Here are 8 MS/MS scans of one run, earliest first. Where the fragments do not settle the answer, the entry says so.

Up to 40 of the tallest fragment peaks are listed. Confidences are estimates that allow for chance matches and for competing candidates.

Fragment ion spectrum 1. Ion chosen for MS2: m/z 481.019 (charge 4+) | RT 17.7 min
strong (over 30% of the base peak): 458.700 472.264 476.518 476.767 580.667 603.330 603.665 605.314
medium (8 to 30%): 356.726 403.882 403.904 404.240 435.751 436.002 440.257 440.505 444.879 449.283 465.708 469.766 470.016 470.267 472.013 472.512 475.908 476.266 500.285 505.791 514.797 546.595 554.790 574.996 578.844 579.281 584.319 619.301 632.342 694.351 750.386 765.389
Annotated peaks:
mz,ion
694.351,y(5)
765.389,y(6) +A
554.790,y(10)^2
605.314,y(11)^2 +T
403.882,y(11)^3
584.319,y(16)^3
603.330,y(17)^3 +G
356.726,b(7)^2
514.797,b(11)^2
578.844,b(12)^2 +K
500.285,b(15)^3 +ADR
580.667,b(17)^3 +IQ
505.791,b(11)-H2O^2
476.518,parent-H2O^4
476.767,parent-NH3^4
603.665,y(17)^3 13C
Peptide: LGKRGTVTGASKADRIQY
Match confidence: secure, 98%
Modifications: none | Monoisotopic mass: 1920.0541 Da

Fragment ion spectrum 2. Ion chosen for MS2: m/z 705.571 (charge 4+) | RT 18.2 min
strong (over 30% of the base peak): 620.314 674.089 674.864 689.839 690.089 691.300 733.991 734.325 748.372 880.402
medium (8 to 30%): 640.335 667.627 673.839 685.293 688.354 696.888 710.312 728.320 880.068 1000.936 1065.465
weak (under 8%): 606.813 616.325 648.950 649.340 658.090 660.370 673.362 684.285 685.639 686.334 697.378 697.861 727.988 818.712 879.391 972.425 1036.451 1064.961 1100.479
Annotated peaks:
mz,ion
620.314,y(5)
748.372,y(7) +GA
879.391,b(19)^2
972.425,b(21)^2 +EG
1000.936,b(22)^2 +G
667.627,b(22)^3
1036.451,b(23)^2 +A
691.300,b(23)^3
1064.961,b(24)^2 +G
710.312,b(24)^3
1100.479,b(25)^2 +A
733.991,b(25)^3
880.068,b(29)^3
734.325,b(25)^3 13C
880.402,b(29)^3 13C
1065.465,b(24)^2 13C
Peptide: DGGEARQSGARAGAEGGTEEGGAGAPRGQY
Match confidence: uncertain, 60%
Other possibilities: something else [uncertain, 40%]

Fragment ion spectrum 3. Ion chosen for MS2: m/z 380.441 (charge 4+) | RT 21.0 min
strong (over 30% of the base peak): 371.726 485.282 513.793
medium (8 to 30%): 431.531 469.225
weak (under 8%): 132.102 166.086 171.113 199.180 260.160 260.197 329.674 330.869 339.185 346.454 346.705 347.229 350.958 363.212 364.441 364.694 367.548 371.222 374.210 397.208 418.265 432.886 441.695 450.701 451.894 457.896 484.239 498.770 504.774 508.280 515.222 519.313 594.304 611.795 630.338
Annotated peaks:
mz,ion
166.086,y(1) +F
329.674,y(6)^2
431.531,y(11)^3
469.225,y(12)^3 +L
374.210,b(3) +LLM[Oxidation]
432.886,b(11)^3
451.894,b(12)^3 +G
199.180,a(2)
364.441,parent-CH4SO^4
364.694,parent-CH4SO^4 13C
Peptide: LLM[Oxidation]SRDEARHAGF
Match confidence: uncertain, 60%
Other possibilities: something else [uncertain, 40%]

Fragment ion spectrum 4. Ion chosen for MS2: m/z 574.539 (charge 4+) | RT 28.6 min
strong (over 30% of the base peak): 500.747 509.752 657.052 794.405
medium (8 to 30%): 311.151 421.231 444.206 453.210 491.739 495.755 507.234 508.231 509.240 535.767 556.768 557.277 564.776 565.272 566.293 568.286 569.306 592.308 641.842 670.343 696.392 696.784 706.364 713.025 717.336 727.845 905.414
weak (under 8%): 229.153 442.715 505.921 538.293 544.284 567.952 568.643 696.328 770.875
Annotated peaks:
mz,ion
544.284,y(4)
421.231,y(7)^2 +PTV
535.767,y(9)^2 +ND
592.308,y(10)^2 +I
641.842,y(11)^2 +V
706.364,y(12)^2 +E
713.025,y(18)^3
442.715,b(8)^2
507.234,b(9)^2 +E
556.768,b(10)^2 +V
727.845,b(13)^2 +IND
Peptide: ASQRPSQEEVINDPTVPKHY
Match confidence: probable, 90%
Modifications: none | Monoisotopic mass: 2294.1291 Da

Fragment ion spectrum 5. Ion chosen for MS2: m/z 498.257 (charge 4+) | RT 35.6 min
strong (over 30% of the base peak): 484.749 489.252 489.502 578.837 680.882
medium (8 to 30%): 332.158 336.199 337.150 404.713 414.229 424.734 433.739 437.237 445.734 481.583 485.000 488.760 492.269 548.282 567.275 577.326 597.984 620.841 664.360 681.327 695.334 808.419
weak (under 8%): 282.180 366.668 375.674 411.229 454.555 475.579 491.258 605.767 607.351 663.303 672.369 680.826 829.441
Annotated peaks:
mz,ion
491.258,y(4)
548.282,y(5) +G
663.303,y(6) +D
332.158,y(6)^2
375.674,y(7)^2 +S
577.326,b(12)^2
620.841,b(13)^2 +S
414.229,b(13)^3
664.360,b(14)^2 +S
481.583,b(15)^3 +D
366.668,y(7)-H2O^2
Peptide: SGGGRGIVRVDVSSDGGKTW
Match confidence: probable, 90%
Modifications: none | Monoisotopic mass: 1989.0028 Da

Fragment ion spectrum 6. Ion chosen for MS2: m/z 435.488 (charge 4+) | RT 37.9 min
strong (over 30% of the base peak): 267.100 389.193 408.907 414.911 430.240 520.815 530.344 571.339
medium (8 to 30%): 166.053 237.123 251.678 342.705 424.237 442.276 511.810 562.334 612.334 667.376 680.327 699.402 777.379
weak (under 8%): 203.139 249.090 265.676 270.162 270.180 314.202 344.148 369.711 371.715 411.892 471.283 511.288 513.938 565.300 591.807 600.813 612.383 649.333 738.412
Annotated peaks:
mz,ion
442.276,y(4)
600.813,y(10)^2
513.938,y(13)^3 +PLE
270.162,b(5)^2
649.333,b(11)^2
591.807,y(10)-H2O^2
Peptide: AKPLEPKWAM[Oxidation]EPGRL
Match confidence: uncertain, 55%
Other possibilities: something else [uncertain, 45%]

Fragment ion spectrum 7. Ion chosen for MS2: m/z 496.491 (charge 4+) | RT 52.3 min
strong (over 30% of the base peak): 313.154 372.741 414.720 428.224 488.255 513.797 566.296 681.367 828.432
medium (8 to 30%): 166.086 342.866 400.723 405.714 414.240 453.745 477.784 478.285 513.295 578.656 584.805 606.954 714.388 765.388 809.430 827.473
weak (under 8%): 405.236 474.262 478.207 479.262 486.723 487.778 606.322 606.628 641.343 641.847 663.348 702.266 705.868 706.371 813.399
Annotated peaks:
mz,ion
166.086,y(1) +F
584.805,y(10)^2
705.868,y(12)^2 +EI
702.266,b(5)
606.628,b(15)^3
706.371,y(12)^2 13C
Peptide: HC[Carbamidomethyl]FQEIVKNEGM[Oxidation]KSLF
Match confidence: uncertain, 55%
Other possibilities: something else [uncertain, 45%]

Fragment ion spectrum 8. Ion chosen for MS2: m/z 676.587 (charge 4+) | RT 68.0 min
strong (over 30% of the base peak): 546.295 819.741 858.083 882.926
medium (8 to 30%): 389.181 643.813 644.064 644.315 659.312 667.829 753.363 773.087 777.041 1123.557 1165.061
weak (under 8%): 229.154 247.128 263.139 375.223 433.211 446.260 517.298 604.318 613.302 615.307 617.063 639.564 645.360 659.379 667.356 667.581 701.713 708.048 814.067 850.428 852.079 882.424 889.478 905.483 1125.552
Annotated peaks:
mz,ion
247.128,y(2) +DL
375.223,y(3) +K
446.260,y(4) +A
517.298,y(5) +A
645.360,y(6) +Q
615.307,b(5)
850.428,b(16)^2
753.363,b(21)^3
1165.061,b(22)^2 +A
777.041,b(22)^3
819.741,b(23)^3 +K
858.083,b(24)^3 +D
Peptide: ESERLAGELADAKESLTEEQAAKDL
Match confidence: probable, 90%
Modifications: none | Monoisotopic mass: 2702.3246 Da

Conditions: Taxonomy: Chlamydomonas reinhardtii. Co-fractionation and crosslinking mass spectrometry to discover conserved protein complexes in Chlamydomonas reinhardtii. A native cell extract was separated by size exclusion chromatography. Each fraction was crosslinked with DSSO and digested with trypsin or chymotrypsin, and each digest was run twice. Sample details: run type: fraction series; strain: UTEX 90; material: whole-cell native extract; treatment: DSSO crosslinking (0.5 mM, 1 hour); extract: size exclusion chromatography fraction of native extract; fraction: SEC fraction 10. Digestion: chymotrypsin. Spectra were acquired by CID fragmentation; the instrument was Orbitrap Fusion Lumos.